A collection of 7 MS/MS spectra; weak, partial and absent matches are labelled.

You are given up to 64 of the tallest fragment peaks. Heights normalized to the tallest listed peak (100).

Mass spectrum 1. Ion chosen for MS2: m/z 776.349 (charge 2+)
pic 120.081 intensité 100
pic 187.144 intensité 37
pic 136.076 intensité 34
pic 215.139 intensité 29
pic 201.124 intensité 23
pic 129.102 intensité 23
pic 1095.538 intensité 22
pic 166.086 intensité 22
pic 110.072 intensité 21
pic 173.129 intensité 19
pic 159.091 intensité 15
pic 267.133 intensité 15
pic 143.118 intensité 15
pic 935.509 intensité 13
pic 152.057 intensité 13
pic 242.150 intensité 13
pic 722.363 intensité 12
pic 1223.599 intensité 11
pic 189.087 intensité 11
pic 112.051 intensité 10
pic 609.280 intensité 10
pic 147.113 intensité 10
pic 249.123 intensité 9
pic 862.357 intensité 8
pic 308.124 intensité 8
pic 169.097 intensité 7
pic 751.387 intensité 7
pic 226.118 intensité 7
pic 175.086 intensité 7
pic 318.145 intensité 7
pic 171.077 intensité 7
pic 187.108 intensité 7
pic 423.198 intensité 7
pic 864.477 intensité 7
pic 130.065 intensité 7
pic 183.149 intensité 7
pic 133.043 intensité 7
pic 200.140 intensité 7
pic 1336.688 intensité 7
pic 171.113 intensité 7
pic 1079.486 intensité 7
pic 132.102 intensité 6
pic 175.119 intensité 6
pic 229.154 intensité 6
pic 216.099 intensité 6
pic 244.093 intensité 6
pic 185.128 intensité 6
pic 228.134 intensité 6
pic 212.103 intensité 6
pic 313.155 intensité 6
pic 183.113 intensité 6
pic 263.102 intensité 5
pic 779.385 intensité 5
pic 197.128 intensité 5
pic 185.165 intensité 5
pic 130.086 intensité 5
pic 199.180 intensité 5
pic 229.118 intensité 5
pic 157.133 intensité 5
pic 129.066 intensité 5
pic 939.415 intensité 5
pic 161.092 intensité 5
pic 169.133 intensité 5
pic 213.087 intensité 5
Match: DVAHWLGC(cam)SATSTF
Estimated confidence: good, 95%
Source protein: U5 small nuclear ribonucleoprotein 200 kDa helicase (Snrnp200, Q6P4T2)
Protein's organism: Mus musculus
Precursor neutral mass: 1550.683 Da
Residues whose order the peaks leave open: D1-H4, S9-S12
Annotated peaks:
m/z 110.072: immonium H
m/z 120.081: immonium F
m/z 133.043: immonium C(cam)
m/z 159.091: immonium W
m/z 166.086: y1
m/z 187.108: a2
m/z 249.123: y2-H2O
m/z 267.133: y2
m/z 423.198: b4
m/z 609.280: b5
m/z 722.363: b6
m/z 751.387: a7
m/z 779.385: b7
m/z 939.415: b8

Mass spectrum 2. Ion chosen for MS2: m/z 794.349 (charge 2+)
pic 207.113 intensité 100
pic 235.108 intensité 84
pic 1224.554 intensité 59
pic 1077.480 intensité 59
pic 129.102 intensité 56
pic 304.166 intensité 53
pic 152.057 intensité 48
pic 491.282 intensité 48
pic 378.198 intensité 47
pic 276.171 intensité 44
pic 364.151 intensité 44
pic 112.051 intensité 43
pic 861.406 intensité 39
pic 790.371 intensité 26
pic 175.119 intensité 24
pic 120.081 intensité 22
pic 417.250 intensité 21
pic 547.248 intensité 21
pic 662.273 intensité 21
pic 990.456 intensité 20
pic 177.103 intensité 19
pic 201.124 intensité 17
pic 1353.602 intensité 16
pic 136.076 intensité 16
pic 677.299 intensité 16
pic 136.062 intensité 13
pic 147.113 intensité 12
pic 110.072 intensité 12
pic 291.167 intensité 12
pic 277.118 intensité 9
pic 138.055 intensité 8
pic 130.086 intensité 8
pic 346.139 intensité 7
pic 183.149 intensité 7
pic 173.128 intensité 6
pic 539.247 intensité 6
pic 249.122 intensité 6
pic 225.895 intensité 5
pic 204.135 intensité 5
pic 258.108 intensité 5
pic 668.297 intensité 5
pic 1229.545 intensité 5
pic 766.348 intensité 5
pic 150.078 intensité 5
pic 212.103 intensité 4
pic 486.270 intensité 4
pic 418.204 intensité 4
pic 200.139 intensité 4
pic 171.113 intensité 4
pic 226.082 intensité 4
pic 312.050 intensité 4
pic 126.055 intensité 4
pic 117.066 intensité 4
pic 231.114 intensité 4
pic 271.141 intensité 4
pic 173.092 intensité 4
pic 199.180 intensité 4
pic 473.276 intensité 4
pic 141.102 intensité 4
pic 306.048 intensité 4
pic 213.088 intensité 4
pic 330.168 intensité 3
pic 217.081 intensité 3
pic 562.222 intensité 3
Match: SFEFSEAKDENER
Estimated confidence: firm, 99%
Source protein: Microtubule-associated protein 1B (Map1b, P14873)
Protein's organism: Mus musculus
Precursor neutral mass: 1586.683 Da
Residues whose order the peaks leave open: S1-F2
Annotated peaks:
m/z 120.081: immonium F
m/z 175.119: y1
m/z 200.139: internal-AK
m/z 207.113: a2
m/z 217.081: internal-SE
m/z 235.108: b2
m/z 249.122: internal-FE-CO
m/z 277.118: internal-FE
m/z 304.166: y2
m/z 346.139: b3-H2O
m/z 364.151: b3
m/z 418.204: y3
m/z 539.247: y9^2
m/z 547.248: y4
m/z 662.273: y5
m/z 668.297: y11-H2O^2
m/z 677.299: y11^2
m/z 790.371: y6
m/z 861.406: y7
m/z 990.456: y8
m/z 1077.480: y9
m/z 1224.554: y10
m/z 1353.602: y11

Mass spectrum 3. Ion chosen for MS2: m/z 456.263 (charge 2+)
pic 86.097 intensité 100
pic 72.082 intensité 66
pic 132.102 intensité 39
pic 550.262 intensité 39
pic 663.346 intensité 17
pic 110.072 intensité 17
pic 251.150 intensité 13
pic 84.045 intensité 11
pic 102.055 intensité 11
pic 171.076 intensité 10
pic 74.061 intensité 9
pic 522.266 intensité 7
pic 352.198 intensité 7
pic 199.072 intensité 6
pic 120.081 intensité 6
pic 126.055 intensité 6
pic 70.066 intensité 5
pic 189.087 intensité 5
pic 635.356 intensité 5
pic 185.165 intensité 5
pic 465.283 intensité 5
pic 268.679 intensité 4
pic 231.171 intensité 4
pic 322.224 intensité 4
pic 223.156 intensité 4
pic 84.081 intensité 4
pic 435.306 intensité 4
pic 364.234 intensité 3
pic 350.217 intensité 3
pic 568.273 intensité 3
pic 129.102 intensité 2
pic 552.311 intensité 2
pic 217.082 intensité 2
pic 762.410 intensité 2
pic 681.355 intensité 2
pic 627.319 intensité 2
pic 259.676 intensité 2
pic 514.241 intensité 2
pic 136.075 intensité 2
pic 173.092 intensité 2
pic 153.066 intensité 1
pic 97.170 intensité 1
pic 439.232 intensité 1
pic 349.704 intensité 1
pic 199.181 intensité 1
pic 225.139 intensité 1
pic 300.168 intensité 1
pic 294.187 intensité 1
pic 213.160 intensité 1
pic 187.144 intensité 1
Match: IHTLVESL
Estimated confidence: good, 85%
Source protein: Intermembrane lipid transfer protein VPS13B (Vps13b, Q80TY5)
Protein's organism: Mus musculus
Precursor neutral mass: 910.511 Da
Residues whose order the peaks leave open: I1-H2, V5-S7
Annotated peaks:
m/z 72.082: immonium V
m/z 74.061: immonium T
m/z 84.045: immonium E-H2O
m/z 86.097: immonium L/I
m/z 102.055: immonium E
m/z 110.072: immonium H
m/z 132.102: y1
m/z 185.165: internal-LV-CO
m/z 189.087: internal-ES-CO
m/z 199.072: internal-ES-H2O
m/z 213.160: internal-LV
m/z 217.082: internal-ES
m/z 223.156: a2
m/z 251.150: b2
m/z 352.198: b3
m/z 465.283: b4
m/z 762.410: b7-H2O

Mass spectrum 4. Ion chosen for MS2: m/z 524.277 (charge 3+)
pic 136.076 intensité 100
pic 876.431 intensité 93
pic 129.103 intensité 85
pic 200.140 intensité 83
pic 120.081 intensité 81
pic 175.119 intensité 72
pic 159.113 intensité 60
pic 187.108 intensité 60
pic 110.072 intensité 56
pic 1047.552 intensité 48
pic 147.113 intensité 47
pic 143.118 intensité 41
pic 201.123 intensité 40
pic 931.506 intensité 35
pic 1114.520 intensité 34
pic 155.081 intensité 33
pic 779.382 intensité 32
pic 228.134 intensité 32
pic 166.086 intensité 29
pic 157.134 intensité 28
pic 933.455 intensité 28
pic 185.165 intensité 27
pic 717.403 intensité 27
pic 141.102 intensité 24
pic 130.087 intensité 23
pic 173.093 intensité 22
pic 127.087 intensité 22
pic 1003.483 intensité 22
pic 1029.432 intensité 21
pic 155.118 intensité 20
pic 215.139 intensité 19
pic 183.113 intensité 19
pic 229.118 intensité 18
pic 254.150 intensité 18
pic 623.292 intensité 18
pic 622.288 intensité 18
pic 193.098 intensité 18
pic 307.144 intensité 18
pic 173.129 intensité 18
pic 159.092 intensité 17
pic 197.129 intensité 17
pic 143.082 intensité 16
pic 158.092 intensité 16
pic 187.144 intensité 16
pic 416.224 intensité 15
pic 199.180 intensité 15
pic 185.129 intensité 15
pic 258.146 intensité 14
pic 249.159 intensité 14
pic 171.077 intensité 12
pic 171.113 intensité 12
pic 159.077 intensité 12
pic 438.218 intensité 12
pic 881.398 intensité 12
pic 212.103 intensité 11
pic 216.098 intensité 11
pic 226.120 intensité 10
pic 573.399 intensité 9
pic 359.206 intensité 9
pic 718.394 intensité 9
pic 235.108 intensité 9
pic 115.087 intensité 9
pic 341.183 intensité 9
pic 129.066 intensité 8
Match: NILVQGAEEANKER
Estimated confidence: tentative, 40%
Precursor neutral mass: 1569.809 Da
Annotated peaks:
m/z 158.092: y1-NH3
m/z 175.119: y1
m/z 200.140: a2
m/z 228.134: b2
m/z 438.218: y7^2
m/z 1003.483: y9
m/z 1114.520: y10-NH3

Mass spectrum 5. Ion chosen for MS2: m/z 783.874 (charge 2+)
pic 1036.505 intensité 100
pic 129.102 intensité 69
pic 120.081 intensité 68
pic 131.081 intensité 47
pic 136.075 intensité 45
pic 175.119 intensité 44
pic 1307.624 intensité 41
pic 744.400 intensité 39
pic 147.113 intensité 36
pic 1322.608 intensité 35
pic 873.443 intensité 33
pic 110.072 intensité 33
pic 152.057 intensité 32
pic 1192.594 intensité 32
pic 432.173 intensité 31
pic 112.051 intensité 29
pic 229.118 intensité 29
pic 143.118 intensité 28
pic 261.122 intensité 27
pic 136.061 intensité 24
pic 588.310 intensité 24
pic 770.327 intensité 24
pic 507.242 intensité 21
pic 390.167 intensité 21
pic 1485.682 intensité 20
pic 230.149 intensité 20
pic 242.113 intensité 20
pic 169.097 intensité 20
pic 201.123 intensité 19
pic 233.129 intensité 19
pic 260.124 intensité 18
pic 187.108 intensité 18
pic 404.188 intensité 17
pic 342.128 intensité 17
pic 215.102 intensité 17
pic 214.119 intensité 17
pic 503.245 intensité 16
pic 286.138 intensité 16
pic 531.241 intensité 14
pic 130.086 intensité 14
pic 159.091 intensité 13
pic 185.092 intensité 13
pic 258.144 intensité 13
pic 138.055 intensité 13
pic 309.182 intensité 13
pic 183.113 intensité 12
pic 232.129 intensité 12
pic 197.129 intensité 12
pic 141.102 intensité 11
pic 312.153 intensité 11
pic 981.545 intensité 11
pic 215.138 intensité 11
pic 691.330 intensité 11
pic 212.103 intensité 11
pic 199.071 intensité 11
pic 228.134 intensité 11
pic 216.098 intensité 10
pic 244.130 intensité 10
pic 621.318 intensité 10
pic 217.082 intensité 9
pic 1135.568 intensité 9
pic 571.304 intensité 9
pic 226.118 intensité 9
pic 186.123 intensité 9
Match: (cam)-TTDGVYEGVAIGGDR
Estimated confidence: fair, 65%
Precursor neutral mass: 1565.733 Da
Annotated peaks:
m/z 131.081: a1
m/z 136.075: immonium Y
m/z 175.119: y1
m/z 228.134: internal-GVA
m/z 232.129: a2
m/z 242.113: b2-H2O
m/z 260.124: b2
m/z 286.138: internal-EGV
m/z 404.188: y4
m/z 432.173: b4
m/z 503.245: a5
m/z 531.241: b5
m/z 588.310: y6
m/z 744.400: y8
m/z 873.443: y9
m/z 1036.505: y10
m/z 1135.568: y11
m/z 1192.594: y12
m/z 1307.624: y13

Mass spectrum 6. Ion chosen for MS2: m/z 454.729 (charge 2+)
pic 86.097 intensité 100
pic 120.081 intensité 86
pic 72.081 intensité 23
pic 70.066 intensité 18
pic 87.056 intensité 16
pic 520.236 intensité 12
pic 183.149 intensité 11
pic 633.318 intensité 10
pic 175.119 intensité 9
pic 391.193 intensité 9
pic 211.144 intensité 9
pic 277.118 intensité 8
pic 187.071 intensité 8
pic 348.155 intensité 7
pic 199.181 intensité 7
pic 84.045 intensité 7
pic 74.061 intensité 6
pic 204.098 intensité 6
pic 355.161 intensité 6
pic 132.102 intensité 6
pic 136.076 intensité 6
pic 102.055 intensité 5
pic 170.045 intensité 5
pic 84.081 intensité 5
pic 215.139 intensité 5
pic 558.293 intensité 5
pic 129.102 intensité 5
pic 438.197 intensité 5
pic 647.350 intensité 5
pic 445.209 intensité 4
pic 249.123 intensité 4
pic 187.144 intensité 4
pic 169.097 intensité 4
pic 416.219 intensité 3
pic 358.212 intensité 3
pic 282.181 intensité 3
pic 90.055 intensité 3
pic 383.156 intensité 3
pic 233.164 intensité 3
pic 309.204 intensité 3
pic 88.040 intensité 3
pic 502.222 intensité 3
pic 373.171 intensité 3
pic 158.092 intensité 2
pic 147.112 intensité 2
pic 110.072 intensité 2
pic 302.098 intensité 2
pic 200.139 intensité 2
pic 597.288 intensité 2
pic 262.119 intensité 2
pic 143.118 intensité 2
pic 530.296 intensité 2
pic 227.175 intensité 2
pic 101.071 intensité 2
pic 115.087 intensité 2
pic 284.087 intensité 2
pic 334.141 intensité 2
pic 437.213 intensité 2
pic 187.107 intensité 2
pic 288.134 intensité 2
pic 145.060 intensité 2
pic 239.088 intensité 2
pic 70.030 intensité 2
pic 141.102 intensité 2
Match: FEAPLFNA
Estimated confidence: fair, 75%
Precursor neutral mass: 907.443 Da
Annotated peaks:
m/z 70.066: immonium P
m/z 84.045: immonium E-H2O
m/z 86.097: immonium L/I
m/z 87.056: immonium N
m/z 90.055: y1
m/z 102.055: immonium E
m/z 120.081: immonium F
m/z 141.102: internal-AP-CO
m/z 169.097: internal-AP
m/z 183.149: internal-PL-CO
m/z 187.071: y2-NH3
m/z 204.098: y2
m/z 211.144: internal-PL
m/z 249.123: a2
m/z 262.119: internal-FN
m/z 277.118: b2
m/z 282.181: internal-APL
m/z 334.141: y3-NH3
m/z 348.155: b3
m/z 358.212: internal-PLF
m/z 445.209: b4
m/z 530.296: a5
m/z 558.293: b5

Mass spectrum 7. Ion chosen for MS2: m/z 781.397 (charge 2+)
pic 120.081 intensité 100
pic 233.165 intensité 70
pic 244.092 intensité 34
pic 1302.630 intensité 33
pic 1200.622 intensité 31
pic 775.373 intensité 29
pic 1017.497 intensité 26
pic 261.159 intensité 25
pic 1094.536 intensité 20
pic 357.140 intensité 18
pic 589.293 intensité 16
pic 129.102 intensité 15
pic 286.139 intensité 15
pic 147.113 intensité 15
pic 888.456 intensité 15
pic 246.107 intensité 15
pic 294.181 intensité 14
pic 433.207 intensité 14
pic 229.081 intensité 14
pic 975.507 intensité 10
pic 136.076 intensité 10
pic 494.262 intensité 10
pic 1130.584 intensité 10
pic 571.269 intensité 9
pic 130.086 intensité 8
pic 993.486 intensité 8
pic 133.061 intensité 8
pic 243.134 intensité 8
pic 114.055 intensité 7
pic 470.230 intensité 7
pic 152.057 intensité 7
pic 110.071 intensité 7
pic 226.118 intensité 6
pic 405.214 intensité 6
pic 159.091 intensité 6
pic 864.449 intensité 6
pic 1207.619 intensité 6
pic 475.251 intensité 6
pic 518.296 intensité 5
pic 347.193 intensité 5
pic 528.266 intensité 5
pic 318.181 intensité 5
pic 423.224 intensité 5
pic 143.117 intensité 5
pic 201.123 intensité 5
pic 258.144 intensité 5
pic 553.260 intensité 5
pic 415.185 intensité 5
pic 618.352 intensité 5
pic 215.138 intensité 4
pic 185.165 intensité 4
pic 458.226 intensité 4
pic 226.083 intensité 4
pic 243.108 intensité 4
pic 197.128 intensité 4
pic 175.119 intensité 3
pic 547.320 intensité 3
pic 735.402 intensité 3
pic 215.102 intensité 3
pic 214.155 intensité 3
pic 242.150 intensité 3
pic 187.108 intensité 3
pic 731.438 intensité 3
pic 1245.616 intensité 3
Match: VDFPQDQ(deam)LATLTGR
Estimated confidence: fair, 80%
Precursor neutral mass: 1560.779 Da
Annotated peaks:
m/z 120.081: immonium F
m/z 175.119: y1
m/z 187.108: a2
m/z 215.102: b2
m/z 547.320: y5
m/z 618.352: y6
m/z 731.438: y7
m/z 975.507: y9
m/z 1200.622: y11

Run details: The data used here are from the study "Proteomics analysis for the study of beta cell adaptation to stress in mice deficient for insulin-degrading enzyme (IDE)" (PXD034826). Organism: Mus musculus. Proteins were cut into peptides with trypsin. Instrument used: timsTOF. Fragment peaks have been charge-reduced to 1+ wherever their charge could be determined.